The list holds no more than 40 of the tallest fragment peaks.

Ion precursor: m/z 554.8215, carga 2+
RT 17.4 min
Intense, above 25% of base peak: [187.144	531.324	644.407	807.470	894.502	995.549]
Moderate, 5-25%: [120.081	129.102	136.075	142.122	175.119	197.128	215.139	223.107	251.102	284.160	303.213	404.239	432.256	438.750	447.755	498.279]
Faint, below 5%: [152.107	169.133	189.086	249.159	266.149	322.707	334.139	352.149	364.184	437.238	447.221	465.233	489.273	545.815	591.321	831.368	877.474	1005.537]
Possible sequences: {"ITSYIVEKR": "99%"}
Precursor mass error: -0.3 ppm
Intensity explained: 90%
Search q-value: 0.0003
Protein match: Titin (TTN, Q8WZ42)
Location: 22315-22323
Organism: Homo sapiens
Observed mass: 1107.628 Da
Residues the ladder does not order: none
Explained peaks: 136.075 [imm(Y)], 175.119 [y(1)], 187.144 [a(2)], 189.086 [internal TS], 197.128 [b(2)-H2O], 215.139 [b(2)], 223.107 [internal SY-CO], 251.102 [internal SY], 284.160 [b(3)-H2O], 303.213 [y(2)], 322.707 [y(5)++], 334.139 [internal TSY-H2O], 352.149 [internal TSY], 364.184 [internal SYI], 404.239 [y(6)++], 432.256 [y(3)], 437.238 [a(4)], 438.750 [y(7)-H2O++], 447.221 [b(4)-H2O], 447.755 [y(7)++], 465.233 [b(4)], 489.273 [y(8)-H2O++], 498.279 [y(8)++], 531.324 [y(4)], 545.815 [parent-H2O++], 644.407 [y(5)], 807.470 [y(6)], 877.474 [y(7)-NH3], 894.502 [y(7)], 995.549 [y(8)]

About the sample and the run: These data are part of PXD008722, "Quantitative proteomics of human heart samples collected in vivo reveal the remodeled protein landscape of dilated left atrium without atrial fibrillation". The sample was prepared from Homo sapiens. Sample details: material: right atrium biopsy; clinical group: mitral valve regurgitation; fraction: 8. Proteins were subjected to digestion with trypsin. Recorded with HCD fragmentation (instrument: Q Exactive).